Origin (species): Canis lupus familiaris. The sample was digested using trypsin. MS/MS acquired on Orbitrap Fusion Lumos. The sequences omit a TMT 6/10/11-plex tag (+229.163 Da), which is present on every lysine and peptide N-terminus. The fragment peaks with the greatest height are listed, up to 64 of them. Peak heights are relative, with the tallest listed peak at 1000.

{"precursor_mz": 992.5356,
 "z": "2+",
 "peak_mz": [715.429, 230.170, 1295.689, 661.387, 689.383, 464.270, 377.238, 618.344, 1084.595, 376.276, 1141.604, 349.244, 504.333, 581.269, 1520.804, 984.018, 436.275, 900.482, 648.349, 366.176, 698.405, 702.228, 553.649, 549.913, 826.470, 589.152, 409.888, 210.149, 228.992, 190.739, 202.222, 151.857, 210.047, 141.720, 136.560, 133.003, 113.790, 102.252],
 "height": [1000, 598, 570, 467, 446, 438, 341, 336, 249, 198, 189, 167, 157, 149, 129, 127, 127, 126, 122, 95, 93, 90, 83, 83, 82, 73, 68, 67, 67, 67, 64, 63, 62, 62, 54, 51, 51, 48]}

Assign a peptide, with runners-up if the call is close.
FSPGAPGGPGSQPNQK
Est. probability: 0.99
Next best: nothing close

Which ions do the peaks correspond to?
| m/z | ion |
|---|---|
| 715.43 | y4 |
| 230.17 | intact tag |
| 1295.69 | y11 |
| 661.39 | a5 |
| 689.38 | b5 |
| 464.27 | b2 |
| 377.24 | b1 |
| 618.34 | b4 |
| 1084.60 | y8 |
| 376.28 | y1 |
| 349.24 | a1 |
| 504.33 | y2 |
| 581.27 | internal PGSQPN |
| 1520.80 | y14 |
| 984.02 | p-NH3^2 |
| 436.28 | a2 |
| 900.48 | b8 |
| 648.35 | y11^2 |
| 366.18 | internal PGGPG |
| 698.41 | y4-NH3 |

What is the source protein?
Zyxin (ZYX, A0A8C0Q2X9), residues 423 to 438.

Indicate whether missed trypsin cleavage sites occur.
Count: 0.